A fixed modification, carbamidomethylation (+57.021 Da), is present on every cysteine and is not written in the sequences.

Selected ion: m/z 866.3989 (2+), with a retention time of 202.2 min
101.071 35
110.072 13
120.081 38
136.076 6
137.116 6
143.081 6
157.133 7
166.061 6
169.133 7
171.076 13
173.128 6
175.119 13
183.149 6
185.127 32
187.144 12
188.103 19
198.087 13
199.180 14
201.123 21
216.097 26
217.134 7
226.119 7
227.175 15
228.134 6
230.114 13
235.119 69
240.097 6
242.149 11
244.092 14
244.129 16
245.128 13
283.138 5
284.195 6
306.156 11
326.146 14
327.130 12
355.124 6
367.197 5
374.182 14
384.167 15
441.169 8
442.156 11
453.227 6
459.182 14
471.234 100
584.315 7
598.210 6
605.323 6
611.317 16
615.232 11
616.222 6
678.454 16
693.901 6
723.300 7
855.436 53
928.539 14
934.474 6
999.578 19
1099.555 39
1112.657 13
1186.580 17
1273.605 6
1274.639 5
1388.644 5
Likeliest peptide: NTQDSSPFPSSIPHAF, probability 99%
Explained intensity: 64%
Protein: Dymeclin (DYM, Q7RTS9)
Protein positions: 313-328
Species: Homo sapiens
Order not shown by the fragments: N1-T2, P7-F8, P9-S11, H14-F16
Fragment ions: {"101.071": "Imm-Q", "110.072": "Imm-H", "120.081": "Imm-F", "173.128": "internal SI-CO", "188.103": "a2", "198.087": "b2-H2O", "201.123": "internal SI", "216.097": "b2", "217.134": "internal PF-CO", "230.114": "internal TQ", "235.119": "internal PH", "244.092": "internal QD", "245.128": "internal PF", "306.156": "internal PHA", "326.146": "b3-H2O", "327.130": "b3-NH3", "374.182": "y3", "441.169": "b4-H2O", "442.156": "b4-NH3", "453.227": "y4-H2O", "459.182": "b4", "471.234": "y4", "584.315": "y5", "615.232": "b6-H2O", "616.222": "b6-NH3", "855.436": "y8", "1099.555": "y10", "1186.580": "y11", "1388.644": "y13"}

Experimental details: Sample source (organism): Homo sapiens. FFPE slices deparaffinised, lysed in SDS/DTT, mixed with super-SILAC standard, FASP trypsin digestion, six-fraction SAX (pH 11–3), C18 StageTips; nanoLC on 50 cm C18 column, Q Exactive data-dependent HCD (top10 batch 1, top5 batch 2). Which fragmentation method? HCD.